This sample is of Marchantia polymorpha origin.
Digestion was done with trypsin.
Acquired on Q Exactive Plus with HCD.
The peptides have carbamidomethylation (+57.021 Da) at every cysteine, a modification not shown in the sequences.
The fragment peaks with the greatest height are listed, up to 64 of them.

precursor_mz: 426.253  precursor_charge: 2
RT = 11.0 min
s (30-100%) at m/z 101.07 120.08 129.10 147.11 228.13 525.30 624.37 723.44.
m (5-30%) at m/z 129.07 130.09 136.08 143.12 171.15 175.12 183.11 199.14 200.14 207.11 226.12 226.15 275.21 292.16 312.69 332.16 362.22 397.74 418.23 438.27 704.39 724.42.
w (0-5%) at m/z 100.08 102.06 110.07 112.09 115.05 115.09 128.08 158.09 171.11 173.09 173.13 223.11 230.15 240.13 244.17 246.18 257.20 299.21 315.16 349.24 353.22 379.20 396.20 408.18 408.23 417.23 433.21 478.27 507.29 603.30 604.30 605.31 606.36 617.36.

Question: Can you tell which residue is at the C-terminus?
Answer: Lysine [K].

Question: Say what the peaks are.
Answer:
101.07: a2
129.07: b2
129.10: y1-H2O
130.09: y1-NH3
136.08: immonium Y
143.12: internal AV-CO
147.11: y1
171.11: internal AV
171.15: internal VV-CO
199.14: internal VV
200.14: a3
228.13: b3
257.20: y2-H2O
275.21: y2
292.16: internal YK
312.69: y5^2
353.22: y6-H2O^2
362.22: y6^2
379.20: internal SYK
397.74: y7^2
438.27: y3
478.27: internal VSYK
507.29: y4-H2O
525.30: y4
606.36: y5-H2O
624.37: y5
723.44: y6

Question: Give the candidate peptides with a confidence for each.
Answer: GAVVSYKK (99%)

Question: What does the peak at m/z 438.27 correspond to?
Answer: m/z 438.27 corresponds to y3, i.e. the last 3 residues (YKK), charge 1+.